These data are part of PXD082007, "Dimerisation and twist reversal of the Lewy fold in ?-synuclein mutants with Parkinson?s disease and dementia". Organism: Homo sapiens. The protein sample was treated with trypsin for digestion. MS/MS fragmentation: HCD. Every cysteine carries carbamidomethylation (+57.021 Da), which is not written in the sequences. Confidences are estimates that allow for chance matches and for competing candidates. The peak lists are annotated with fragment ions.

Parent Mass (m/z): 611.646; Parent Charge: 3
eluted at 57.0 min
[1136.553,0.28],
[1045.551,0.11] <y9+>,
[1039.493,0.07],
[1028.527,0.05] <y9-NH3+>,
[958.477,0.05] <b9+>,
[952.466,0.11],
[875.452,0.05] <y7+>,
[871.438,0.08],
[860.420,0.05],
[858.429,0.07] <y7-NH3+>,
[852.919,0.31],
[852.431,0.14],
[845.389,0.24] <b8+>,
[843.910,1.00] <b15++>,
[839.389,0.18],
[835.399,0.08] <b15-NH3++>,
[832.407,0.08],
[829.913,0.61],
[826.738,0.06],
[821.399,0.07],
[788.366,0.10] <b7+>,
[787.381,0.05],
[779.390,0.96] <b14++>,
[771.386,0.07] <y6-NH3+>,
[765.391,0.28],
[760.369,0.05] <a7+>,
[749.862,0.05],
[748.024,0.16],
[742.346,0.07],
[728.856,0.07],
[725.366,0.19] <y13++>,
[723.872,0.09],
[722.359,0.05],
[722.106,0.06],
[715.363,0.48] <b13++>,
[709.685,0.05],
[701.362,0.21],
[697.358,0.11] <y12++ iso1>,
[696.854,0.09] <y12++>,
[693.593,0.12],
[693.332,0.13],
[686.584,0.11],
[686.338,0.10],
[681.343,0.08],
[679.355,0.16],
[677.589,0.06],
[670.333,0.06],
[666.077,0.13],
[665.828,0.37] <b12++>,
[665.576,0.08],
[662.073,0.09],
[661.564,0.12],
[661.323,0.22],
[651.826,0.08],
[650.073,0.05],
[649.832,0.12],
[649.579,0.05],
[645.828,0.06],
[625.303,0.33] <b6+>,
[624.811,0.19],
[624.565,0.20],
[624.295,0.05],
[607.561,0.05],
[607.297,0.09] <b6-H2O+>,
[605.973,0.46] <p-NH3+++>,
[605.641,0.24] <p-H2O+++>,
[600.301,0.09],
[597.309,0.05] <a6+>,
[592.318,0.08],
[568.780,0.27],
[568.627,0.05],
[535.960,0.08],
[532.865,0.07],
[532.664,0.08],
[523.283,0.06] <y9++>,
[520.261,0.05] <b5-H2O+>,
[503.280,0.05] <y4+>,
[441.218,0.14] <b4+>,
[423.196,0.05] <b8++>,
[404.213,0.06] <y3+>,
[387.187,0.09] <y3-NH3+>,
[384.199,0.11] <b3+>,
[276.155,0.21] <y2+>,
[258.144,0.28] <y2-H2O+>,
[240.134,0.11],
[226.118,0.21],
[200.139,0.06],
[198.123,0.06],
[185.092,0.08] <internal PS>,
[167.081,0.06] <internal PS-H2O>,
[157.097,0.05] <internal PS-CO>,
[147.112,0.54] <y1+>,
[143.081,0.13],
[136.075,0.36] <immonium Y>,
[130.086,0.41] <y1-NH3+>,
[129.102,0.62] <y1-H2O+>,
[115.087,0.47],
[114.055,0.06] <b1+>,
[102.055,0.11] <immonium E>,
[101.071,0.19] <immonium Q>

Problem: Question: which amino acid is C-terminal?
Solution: Residue: lysine (K).

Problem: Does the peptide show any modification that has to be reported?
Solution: Yes, the following: acetylation on the N-terminus.

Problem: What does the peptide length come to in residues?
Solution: Peptide length = 16 residues.

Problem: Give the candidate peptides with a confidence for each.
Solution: (ac)-ANRGPSYGLSREVQEK
Reliability: secure

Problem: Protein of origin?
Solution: Transgelin-3 (TAGLN3, Q9UI15), residues 2 to 17.

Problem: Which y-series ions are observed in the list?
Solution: y1, y2, y3, y4, y7, y9, y12 and y13.

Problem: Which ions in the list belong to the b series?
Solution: b1, b3, b4, b6, b7, b8, b9, b12, b13, b14 and b15.

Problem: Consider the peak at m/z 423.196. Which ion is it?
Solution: The ion observed at m/z 423.196 is b8++. It represents the first 8 residues (ANRGPSYG), charge 2+.